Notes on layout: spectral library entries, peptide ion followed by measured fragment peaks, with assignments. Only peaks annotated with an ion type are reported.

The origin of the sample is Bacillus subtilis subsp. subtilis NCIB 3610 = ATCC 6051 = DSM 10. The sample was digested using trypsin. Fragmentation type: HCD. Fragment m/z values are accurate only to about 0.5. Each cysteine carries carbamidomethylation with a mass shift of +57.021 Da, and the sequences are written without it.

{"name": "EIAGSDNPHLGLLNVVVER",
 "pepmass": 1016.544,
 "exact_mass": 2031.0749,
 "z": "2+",
 "x": [215.2, 243.1, 287.2, 296.1, 304.1, 314.2, 353.2, 403.2, 404.1, 440.2, 502.2, 503.2, 625.2, 670.2, 673.8, 687.2, 715.3, 730.5, 828.4, 895.9, 903.3, 904.3, 921.4, 941.5, 998.6, 1007.8, 1034.4, 1111.6],
 "y": [295, 161, 74, 148, 145, 96, 65, 208, 63, 57, 251, 112, 462, 60, 581, 80, 205, 96, 221, 315, 68, 157, 168, 103, 999, 558, 116, 536],
 "annotation": ["a2", "b2", "y2-NH3", "b3-H2O", "y2", "b3", "b4-H2O", "y3", "y3 isotope", "b5-H2O", "y4", "y4 isotope", "y11++", "b7-NH3", "y12++", "b7", "y6", "y13++", "y7", "y17++", "b9-H2O", "b9-NH3", "b9", "y8", "y9", "p-H2O++", "b10", "y10"]}
Certainty: 0.99

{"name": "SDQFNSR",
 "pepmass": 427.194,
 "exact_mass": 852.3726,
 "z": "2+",
 "x": [203.0, 244.1, 245.1, 262.2, 313.2, 326.1, 376.1, 377.2, 523.2, 524.2, 633.2, 651.2, 652.2, 766.2],
 "y": [277, 72, 76, 232, 57, 83, 481, 74, 999, 185, 51, 619, 144, 92],
 "annotation": ["b2", "y2-H2O", "y2-NH3", "y2", "b3-H2O", "y5++", "y3", "y3 isotope", "y4", "y4 isotope", "y5-H2O", "y5", "y5 isotope", "y6"]}
Certainty: 0.99

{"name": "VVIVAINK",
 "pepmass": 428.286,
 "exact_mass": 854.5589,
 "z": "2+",
 "x": [243.1, 244.0, 261.2, 284.2, 312.2, 374.2, 383.2, 411.2, 445.2, 446.2, 544.3, 657.3, 658.4, 756.3],
 "y": [86, 140, 427, 429, 172, 224, 142, 258, 493, 70, 447, 999, 201, 130],
 "annotation": ["y2-H2O", "y2-NH3", "y2", "a3", "b3", "y3", "a4", "b4", "y4", "y4 isotope", "y5", "y6", "y6 isotope", "y7"]}
Certainty: 0.99

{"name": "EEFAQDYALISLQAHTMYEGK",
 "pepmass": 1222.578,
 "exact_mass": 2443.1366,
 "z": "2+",
 "x": [204.1, 259.1, 315.2, 406.1, 459.1, 477.2, 496.2, 627.3, 702.2, 728.3, 865.4, 936.3, 954.5, 1064.4, 1065.3, 1067.5, 1162.5, 1163.4, 1177.5],
 "y": [376, 749, 532, 477, 395, 387, 366, 264, 368, 423, 610, 750, 481, 268, 206, 265, 999, 354, 230],
 "annotation": ["y2", "b2", "y3-H2O", "b3", "b4-H2O", "b4", "y4", "y5", "b6-H2O", "y6", "y7", "y8 or b8-H2O", "b8", "y9", "y9 isotope", "b9", "b10-H2O", "b10-H2O isotope", "y10"]}
Certainty: 0.99

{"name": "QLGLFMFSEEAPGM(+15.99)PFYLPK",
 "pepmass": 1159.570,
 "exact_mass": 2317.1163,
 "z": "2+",
 "x": [214.3, 225.1, 226.2, 242.1, 244.2, 281.1, 299.2, 357.2, 384.2, 394.1, 395.1, 396.2, 412.2, 520.2, 541.2, 542.2, 543.2, 559.3, 673.2, 674.1, 690.2, 764.3, 765.2, 1065.4, 1136.5],
 "y": [203, 124, 192, 399, 999, 133, 411, 369, 203, 168, 591, 148, 208, 196, 187, 934, 251, 129, 348, 163, 201, 540, 228, 519, 201],
 "annotation": ["a2", "b2-NH3", "y2-H2O", "b2", "y2", "b3-H2O", "b3", "y3", "a4", "b4-H2O", "b4-NH3", "b4-NH3 isotope", "b4", "y4", "b5-H2O", "b5-NH3", "b5-NH3 isotope", "b5", "b6-NH3", "b6-NH3 isotope", "b6", "y6", "y6 isotope", "y9", "y10"]}
Certainty: 0.98